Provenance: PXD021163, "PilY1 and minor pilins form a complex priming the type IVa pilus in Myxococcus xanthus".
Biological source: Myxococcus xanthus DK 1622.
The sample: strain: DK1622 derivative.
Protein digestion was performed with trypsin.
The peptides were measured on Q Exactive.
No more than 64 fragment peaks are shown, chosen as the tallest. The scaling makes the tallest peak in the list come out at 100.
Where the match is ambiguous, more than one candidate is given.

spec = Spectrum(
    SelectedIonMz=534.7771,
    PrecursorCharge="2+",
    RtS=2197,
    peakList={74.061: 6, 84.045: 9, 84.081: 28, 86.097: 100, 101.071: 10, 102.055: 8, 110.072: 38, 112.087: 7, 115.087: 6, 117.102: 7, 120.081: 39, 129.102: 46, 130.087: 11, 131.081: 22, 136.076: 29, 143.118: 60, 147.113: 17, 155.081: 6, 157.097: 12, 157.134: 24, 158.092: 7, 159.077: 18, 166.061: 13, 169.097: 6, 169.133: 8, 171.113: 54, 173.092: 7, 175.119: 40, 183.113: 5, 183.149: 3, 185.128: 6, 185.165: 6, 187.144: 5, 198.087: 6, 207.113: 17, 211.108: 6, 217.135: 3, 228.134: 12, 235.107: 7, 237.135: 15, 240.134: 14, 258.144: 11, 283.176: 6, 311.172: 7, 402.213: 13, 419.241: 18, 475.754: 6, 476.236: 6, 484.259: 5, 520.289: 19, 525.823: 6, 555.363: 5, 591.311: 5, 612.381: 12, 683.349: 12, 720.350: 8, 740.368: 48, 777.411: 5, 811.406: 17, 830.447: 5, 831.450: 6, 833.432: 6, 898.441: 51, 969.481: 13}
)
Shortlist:
1. VASAGYTPFR [very high]
Formula: C49H73N13O14
Bonds covered: 8 of 9
Protein match: Glutamate--cysteine ligase (MXAN_5806, Q1D080)
Position in protein: 67-76
Organism: Myxococcus xanthus
Residues the ladder does not order: P8-F9
Annotation:
y1+ 175.12
y3+ 419.24
y4+ 520.29
y5+ 683.35
y6+ 740.37
y7+ 811.41
y8+ 898.44
y9+ 969.48
b2+ 171.11
b3+ 258.14
y1-NH3+ 158.09
y3-NH3+ 402.21
y9-H2O++ 476.24
b3-H2O+ 240.13
b4-H2O+ 311.17
a2+ 143.12
int(AS-CO) 131.08
int(AS) 159.08
immonium T 74.06
immonium R-NH3 112.09
immonium F 120.08
immonium Y 136.08